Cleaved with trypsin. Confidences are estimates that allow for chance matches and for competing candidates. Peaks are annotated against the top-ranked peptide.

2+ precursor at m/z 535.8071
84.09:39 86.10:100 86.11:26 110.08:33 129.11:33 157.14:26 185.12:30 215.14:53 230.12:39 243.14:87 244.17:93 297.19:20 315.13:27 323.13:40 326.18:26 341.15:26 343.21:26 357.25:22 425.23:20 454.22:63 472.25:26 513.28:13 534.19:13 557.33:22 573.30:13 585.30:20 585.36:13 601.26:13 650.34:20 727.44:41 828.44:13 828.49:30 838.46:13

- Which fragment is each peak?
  [(244.17, "y2"), (357.25, "y3"), (727.44, "y7"), (828.49, "y8"), (243.14, "b2"), (472.25, "b5"), (585.30, "b6"), (326.18, "b3-H2O"), (454.22, "b5-H2O"), (215.14, "a2"), (557.33, "a6"), (230.12, "int(TGA)"), (343.21, "int(TGAL)")]

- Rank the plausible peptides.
  LETGALEIPK
Estimated probability: 0.99

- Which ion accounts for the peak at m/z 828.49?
  m/z 828.49 is labelled y8, which refers to the last 8 residues (TGALEIPK), charge 1+.

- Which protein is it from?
  Flagellum site-determining protein YlxH (ylxH, O25678, Helicobacter pylori), residues 270 to 279.